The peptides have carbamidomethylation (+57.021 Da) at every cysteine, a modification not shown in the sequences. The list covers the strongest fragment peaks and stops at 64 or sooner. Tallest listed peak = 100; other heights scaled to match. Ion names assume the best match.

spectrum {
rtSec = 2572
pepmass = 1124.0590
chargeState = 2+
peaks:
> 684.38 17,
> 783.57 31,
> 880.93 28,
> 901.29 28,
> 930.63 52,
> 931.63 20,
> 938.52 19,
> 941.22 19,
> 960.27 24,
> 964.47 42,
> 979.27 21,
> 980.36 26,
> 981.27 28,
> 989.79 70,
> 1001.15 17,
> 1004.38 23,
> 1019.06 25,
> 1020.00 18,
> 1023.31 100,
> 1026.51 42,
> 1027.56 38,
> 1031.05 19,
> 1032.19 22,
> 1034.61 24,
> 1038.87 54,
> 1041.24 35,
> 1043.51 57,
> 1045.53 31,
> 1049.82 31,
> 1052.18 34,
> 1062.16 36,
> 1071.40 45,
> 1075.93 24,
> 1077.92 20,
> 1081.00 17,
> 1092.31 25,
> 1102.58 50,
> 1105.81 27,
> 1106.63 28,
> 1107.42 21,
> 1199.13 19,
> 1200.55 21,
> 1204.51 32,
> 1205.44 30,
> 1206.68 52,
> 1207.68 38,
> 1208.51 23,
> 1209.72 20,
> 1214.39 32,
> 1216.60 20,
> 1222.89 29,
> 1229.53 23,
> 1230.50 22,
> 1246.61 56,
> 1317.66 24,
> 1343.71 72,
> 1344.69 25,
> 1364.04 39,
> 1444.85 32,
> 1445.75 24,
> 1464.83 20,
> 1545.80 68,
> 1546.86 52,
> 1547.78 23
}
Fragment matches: 783.57 y6; 930.63 y7 +F; 1043.51 y8 +L; 1206.68 y9 +Y; 1343.71 y10 +H; 1444.85 y11 +T; 1545.80 y12 +T; 1204.51 b11; 1317.66 b12 +L; 1464.83 b13 +F; 684.38 b7-H2O; 931.63 y7 13C; 1205.44 b11 13C; 1207.68 y9 13C; 1344.69 y10 13C; 1445.75 y11 13C; 1546.86 y12 13C
ID: TGEAETITTHYLFFQGLYR
Probability correct: 0.99
Mods: none
Calculated mass: 2246.1008 Da
Precursor mass error: +1.2 ppm
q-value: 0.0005
Observed mass: 2246.103 Da
Order taken from the database: T1-I7, F14-R19

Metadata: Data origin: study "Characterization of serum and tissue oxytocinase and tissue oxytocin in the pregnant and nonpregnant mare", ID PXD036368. The analysed material came from Equus caballus. Cleavage enzyme: trypsin. The instrument was Orbitrap Fusion. Expect fragment mass errors of up to 0.5 m/z.